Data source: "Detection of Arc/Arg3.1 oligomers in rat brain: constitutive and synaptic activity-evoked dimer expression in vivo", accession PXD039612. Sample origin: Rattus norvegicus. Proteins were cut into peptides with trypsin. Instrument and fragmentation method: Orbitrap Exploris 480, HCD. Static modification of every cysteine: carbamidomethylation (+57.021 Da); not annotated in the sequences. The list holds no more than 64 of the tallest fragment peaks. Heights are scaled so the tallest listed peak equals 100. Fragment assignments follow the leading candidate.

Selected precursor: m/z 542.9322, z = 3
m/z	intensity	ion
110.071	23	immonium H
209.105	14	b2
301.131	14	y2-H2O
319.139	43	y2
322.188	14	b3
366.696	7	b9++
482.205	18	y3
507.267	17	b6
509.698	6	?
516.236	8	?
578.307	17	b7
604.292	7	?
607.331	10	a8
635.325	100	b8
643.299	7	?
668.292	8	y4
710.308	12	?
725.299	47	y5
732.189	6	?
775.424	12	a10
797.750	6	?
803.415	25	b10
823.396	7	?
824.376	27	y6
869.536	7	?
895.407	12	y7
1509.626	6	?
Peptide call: AHLAGGAGPAVGWYHY (0.99)
Modified residues: none
Chemical formula: C77H103N21O19
Precursor mass error: +0.5 ppm
Matched intensity: 85%
Precursor neutral mass: 1625.775 Da
Specificity: one end was not made by the enzyme